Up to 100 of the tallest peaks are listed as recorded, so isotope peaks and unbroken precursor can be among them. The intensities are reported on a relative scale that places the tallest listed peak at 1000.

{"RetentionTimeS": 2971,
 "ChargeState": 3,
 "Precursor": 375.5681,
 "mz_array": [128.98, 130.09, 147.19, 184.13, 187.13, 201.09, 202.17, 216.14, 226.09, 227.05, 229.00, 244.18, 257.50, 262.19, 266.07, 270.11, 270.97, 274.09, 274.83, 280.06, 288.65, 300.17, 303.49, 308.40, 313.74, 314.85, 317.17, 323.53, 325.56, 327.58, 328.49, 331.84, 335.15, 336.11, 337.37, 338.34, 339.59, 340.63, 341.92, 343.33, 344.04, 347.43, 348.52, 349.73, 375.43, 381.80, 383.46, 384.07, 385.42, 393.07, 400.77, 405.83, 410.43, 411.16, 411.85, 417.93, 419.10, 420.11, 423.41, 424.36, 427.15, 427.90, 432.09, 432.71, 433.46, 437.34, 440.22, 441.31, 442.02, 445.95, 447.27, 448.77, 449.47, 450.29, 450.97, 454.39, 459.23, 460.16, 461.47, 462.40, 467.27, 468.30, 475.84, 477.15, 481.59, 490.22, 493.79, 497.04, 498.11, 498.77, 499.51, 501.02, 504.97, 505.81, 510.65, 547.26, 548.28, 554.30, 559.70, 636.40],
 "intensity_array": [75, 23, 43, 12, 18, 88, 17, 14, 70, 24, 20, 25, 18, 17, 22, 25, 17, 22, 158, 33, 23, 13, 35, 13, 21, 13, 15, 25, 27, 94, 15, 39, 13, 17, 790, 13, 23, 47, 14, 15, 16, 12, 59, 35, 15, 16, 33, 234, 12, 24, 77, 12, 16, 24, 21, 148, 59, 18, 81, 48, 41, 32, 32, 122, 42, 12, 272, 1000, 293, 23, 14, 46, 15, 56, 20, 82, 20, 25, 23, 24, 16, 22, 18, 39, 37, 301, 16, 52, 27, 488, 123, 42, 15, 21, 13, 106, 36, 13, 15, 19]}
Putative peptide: DLLRRLNPK
Posterior probability: 99%
Mods: none | Monoisotopic mass: 1123.6826 Da | Share of listed intensity explained: 41% | Bonds covered: 4 of 8 | From protein: F-actin-capping protein subunit beta (acp2, Q9HGP5) | Protein positions: 9-17 | Neutral mass: 1123.682 Da
Fragment annotation: {"441.31": "b7^2", "337.37": "y8^3", "490.22": "b8^2", "384.07": "b6^2 or y6-NH3^2", "432.71": "b7-NH3^2 or b7-H2O^2", "327.58": "b5^2", "201.09": "a2", "147.19": "y1", "244.18": "y2"}

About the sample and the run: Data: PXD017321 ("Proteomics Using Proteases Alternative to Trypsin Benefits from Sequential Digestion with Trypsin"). Source species: Schizosaccharomyces pombe OY26. Sample conditions: strain: oy26; material: whole cell lysate; extract: in-gel digest with AspN. The peptides result from digestion with Asp-N. Instrument and fragmentation method: LTQ Orbitrap Elite, CID. MS2 resolution: low (0.5 m/z tolerance).